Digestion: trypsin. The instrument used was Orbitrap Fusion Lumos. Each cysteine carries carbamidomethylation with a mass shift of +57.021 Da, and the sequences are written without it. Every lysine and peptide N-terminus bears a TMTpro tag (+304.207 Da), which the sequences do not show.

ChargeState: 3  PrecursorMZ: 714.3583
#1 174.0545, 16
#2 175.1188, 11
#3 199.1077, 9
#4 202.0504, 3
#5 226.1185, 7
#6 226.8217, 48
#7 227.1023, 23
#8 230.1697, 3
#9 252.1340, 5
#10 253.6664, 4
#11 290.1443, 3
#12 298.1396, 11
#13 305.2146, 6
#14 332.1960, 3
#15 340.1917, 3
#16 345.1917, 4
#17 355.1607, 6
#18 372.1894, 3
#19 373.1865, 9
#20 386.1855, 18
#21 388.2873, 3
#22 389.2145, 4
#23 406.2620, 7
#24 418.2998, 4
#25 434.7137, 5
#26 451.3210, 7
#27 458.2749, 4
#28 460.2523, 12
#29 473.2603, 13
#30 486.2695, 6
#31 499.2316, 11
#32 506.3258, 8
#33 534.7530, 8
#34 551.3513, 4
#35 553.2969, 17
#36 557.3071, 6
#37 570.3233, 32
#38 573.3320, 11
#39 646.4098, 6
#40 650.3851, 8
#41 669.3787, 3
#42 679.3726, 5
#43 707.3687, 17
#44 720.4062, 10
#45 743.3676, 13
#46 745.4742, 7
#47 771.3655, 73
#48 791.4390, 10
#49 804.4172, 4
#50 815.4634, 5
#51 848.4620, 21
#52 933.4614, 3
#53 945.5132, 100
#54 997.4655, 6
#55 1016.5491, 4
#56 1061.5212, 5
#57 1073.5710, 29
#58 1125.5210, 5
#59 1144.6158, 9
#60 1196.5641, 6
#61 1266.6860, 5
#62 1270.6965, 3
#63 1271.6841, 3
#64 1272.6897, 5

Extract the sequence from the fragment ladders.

The neutral mass is 2140.053 Da for the 3+ precursor at m/z 714.3583.

Series: y; read from: C-terminus; start: water plus a proton (19.018):
y1 175.1188: +156.1010 = R
y2 290.1443: +115.0255 = D
y3 389.2145: +99.0702 = V
y4 460.2523: +71.0378 = A
y5 573.3320: +113.0797 = L/I
y6 720.4062: +147.0742 = F
y7 791.4390: +71.0328 = A
y8 848.4620: +57.0230 = G
y9 945.5132: +97.0512 = P
y10 1016.5491: +71.0359 = A
y11 1073.5710: +57.0219 = G
y12 1144.6158: +71.0448 = A
The gap from the last y ion to the whole peptide (MH+) is 996.44, which corresponds to residues not identified by this step

With a proton (1.007) as the starting point, the b ladder from the N-terminus reads:
b1 406.2620: +405.2547 = T with the terminal +304.21
b2 553.2969: +147.0349 = M(+15.99)
b? 771.3655: +218.0686 = a gap, perhaps A + M(+15.99), or M + S
b? 997.4655: +226.1000 = a gap, perhaps E + P
b? 1125.5210: +128.0555 = a gap, perhaps Q, or A + G
b? 1196.5641: +71.0431 = A

The steps fix TM[Oxidation][218.0686][226.1000]AGAPGAFLAVDR, where a mass stands for residues that they leave open. Leu and Ile weigh the same, so both are written L.

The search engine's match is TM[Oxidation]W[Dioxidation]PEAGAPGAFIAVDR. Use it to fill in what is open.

W[Dioxidation] accounts for the 218.0686 gap (calc. 218.069).
PE accounts for the 226.1000 gap (calc. 226.095).
The peptide's calculated mass is 2140.058 Da.

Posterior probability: 90%
Peak identities:
945.5132 → y9
771.3655 → b3
1073.5710 → y11
227.1023 → int. PE
848.4620 → y8
707.3687 → b3-CH4SO
553.2969 → b2
473.2603 → y9²⁺
743.3676 → a3
460.2523 → y4
573.3320 → y5
175.1188 → y1
298.1396 → int. PEA
791.4390 → y7
720.4062 → y6
1144.6158 → y12
373.1865 → int. PGAF
199.1077 → int. PE-CO
406.2620 → b1
226.1185 → int. GAP
1196.5641 → b8
305.2146 → tag ion
355.1607 → int. PEAG
997.4655 → b5
557.3071 → int. PGAFIA
486.2695 → int. PGAFI
1125.5210 → b7
1061.5212 → b7-CH4SO
389.2145 → y3
1016.5491 → y10
804.4172 → b4-CH4SO
332.1960 → int. AFI
933.4614 → b5-CH4SO
372.1894 → y3-NH3
290.1443 → y2